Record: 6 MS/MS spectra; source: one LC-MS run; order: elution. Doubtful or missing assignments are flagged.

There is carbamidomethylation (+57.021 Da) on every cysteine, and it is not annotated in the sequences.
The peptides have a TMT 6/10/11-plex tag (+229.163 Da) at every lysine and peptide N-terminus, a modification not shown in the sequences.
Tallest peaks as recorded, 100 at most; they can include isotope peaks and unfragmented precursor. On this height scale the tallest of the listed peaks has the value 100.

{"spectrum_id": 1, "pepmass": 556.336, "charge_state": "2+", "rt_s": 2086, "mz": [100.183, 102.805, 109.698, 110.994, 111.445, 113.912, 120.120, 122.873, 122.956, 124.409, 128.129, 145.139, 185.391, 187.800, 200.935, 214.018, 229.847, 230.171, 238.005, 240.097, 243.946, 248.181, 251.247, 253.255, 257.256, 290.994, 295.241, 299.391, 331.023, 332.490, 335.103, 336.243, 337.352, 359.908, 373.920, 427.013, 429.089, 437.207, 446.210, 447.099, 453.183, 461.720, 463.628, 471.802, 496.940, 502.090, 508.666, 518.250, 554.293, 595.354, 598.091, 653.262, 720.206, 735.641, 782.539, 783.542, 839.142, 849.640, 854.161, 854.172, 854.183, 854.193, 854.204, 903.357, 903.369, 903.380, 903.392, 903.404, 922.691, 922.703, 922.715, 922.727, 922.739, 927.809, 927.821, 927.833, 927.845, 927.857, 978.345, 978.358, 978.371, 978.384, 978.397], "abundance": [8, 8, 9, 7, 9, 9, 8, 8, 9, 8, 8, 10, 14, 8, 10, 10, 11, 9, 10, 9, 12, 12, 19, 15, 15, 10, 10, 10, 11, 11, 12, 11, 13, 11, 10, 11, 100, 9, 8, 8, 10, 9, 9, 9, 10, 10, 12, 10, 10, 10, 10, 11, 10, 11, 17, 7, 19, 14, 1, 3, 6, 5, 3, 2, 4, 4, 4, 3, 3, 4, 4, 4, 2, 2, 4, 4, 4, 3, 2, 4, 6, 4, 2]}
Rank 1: no reliable match

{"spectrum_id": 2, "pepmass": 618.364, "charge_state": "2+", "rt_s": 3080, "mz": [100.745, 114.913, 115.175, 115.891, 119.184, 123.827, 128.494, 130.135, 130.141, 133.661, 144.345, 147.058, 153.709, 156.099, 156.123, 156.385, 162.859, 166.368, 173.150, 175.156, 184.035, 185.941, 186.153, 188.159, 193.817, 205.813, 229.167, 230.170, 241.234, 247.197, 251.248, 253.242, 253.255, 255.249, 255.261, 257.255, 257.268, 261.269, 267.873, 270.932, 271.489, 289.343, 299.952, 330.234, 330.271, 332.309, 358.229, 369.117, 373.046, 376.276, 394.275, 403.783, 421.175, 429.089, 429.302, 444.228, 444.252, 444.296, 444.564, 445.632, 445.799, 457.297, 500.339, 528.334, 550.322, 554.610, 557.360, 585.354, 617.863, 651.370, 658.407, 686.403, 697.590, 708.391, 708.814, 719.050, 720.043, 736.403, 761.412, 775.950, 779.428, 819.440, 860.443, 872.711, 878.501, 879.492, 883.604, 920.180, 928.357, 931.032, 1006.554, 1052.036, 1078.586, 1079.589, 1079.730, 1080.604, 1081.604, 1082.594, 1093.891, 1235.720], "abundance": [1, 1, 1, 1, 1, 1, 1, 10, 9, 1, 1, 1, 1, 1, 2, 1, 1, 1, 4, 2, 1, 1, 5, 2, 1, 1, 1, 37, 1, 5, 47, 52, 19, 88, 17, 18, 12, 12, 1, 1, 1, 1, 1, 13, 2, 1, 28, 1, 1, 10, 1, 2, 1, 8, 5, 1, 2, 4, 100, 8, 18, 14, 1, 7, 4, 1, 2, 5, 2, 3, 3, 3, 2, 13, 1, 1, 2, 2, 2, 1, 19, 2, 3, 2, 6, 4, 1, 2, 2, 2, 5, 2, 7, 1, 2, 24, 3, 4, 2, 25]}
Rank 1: QIGGM[Oxidation]QK
Confidence: 0.25
Annotated peaks:
- cleaved tag, 230.170
- b1, 358.229
- p, 1235.720
- a1, 330.234
- y4, 708.391
- y1, 376.276
- tag reporter, 130.135
- tag reporter, 130.141
- b3, 528.334
- y6, 878.501
- b4, 585.354
- y3, 651.370
- b6, 860.443
- a4, 557.360
- a3, 500.339

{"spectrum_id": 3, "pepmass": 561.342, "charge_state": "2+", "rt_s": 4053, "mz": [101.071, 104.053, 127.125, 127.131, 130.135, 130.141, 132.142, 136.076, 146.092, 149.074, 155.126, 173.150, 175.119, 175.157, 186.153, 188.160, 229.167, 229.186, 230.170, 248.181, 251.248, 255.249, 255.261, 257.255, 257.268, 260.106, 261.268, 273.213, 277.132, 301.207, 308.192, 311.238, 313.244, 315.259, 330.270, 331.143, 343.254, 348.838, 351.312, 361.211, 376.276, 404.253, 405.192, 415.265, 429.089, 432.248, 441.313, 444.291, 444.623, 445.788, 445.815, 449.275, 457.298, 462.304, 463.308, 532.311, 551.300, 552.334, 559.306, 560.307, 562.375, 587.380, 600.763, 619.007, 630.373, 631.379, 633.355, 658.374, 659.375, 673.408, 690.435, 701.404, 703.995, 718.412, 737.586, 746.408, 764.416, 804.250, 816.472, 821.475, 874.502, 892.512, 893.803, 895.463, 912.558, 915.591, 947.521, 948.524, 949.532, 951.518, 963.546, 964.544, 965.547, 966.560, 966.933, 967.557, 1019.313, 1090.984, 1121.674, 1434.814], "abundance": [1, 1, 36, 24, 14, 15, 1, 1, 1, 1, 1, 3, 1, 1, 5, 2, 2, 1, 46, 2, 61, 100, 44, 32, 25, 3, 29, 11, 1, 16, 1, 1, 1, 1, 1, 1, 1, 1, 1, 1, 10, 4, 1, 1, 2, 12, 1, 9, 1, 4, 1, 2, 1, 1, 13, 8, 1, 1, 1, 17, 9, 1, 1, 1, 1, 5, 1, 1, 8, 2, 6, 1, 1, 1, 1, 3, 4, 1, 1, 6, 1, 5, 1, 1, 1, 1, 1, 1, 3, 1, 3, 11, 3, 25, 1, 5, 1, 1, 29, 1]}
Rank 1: no reliable match

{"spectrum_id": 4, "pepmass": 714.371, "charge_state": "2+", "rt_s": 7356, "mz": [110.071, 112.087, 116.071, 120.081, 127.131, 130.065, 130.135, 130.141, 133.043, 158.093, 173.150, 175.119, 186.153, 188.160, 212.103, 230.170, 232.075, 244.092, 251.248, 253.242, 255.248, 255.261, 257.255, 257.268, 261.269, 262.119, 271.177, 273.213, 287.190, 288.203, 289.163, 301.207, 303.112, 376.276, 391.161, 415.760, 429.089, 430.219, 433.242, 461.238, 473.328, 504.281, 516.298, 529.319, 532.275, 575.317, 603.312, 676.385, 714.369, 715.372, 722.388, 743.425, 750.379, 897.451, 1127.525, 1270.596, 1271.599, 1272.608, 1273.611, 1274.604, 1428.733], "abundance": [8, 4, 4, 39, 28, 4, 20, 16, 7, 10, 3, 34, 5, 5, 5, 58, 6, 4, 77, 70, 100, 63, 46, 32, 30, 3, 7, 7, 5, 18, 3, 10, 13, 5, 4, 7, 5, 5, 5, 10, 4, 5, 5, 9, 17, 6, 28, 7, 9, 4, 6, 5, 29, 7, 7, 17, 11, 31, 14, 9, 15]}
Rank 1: ACAAFFNELR
Confidence: 0.98
PTMs: only the fixed ones; Calculated mass: 1426.7230 Da; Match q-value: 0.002; Organism: Cyprinodon variegatus
Annotated peaks:
- cleaved tag, 230.170
- Imm-F, 120.081
- y1, 175.119
- b5, 750.379
- tag reporter, 127.131
- b4, 603.312
- tag reporter, 130.135
- y2, 288.203
- b3, 532.275
- tag reporter, 130.141
- int(CAA), 303.112
- b1, 301.207
- b2, 461.238
- y1-NH3, 158.093
- p 2+, 714.369
- a1, 273.213
- Imm-C(cam), 133.043
- y9, 1127.525
- y2-NH3, 271.177
- b6, 897.451
- a4, 575.317
- a5, 722.388
- a3, 504.281
- a2, 433.242
- Imm-R-NH3, 112.087
- int(FNE), 391.161

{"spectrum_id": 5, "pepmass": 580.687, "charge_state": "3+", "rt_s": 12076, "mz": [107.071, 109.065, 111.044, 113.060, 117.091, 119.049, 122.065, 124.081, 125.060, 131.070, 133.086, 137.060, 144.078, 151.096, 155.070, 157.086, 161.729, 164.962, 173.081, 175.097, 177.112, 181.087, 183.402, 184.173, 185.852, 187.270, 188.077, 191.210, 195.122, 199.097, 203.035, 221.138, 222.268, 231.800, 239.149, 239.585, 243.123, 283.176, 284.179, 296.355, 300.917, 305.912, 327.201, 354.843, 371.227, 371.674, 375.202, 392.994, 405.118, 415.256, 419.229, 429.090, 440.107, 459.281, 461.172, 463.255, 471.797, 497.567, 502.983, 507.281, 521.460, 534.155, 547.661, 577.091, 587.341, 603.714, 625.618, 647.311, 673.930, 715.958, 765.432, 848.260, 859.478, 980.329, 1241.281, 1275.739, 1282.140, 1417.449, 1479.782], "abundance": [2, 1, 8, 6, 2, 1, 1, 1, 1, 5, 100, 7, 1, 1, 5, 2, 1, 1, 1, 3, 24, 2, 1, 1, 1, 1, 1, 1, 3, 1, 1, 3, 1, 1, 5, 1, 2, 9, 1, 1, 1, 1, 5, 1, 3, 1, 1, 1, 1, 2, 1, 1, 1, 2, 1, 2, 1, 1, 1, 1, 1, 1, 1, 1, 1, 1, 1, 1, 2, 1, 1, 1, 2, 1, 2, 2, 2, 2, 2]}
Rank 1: none found

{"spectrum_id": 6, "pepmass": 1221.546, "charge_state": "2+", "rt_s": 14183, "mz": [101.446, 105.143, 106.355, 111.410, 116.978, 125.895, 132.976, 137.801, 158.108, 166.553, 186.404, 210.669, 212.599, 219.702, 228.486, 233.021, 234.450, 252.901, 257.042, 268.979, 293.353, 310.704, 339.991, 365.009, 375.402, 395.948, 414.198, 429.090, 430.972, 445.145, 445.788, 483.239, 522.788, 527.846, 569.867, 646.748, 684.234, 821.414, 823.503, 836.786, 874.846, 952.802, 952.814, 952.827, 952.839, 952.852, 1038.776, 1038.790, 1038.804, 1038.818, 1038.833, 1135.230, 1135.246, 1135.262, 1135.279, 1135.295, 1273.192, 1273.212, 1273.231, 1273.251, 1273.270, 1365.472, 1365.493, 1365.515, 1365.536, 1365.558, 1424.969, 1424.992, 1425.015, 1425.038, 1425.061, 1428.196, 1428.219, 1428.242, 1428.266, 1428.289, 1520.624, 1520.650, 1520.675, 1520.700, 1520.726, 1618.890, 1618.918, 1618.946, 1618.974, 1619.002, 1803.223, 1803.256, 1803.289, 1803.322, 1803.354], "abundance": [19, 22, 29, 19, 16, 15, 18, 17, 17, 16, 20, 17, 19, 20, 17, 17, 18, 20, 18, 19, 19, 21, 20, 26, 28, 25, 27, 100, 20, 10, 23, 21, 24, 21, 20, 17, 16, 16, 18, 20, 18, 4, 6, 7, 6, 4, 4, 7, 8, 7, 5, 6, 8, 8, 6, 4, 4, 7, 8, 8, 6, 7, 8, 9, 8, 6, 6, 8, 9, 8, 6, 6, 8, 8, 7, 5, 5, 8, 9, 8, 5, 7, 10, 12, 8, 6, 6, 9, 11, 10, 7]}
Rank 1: no reliable match

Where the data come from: The biological material was derived from Cyprinodon variegatus. Liver proteins extracted in urea/thiourea/CHAPS by sonication, acetone precipitated, trypsin digested, TMT10-plex labelled, pooled, high-pH reversed-phase fractionated into 8 fractions; nanoLC (EASY-nLC) ESI-MS/MS on LTQ Orbitrap Elite. Sample details: run type: fraction series; material: liver; sex: male; TMT mix: 5 ethinyl estradiol 100 ng/L pools and 5 solvent control (DMSO) pools; time: 7 days exposure. Digestion of the proteins employed trypsin. Spectra were acquired on LTQ Orbitrap Elite.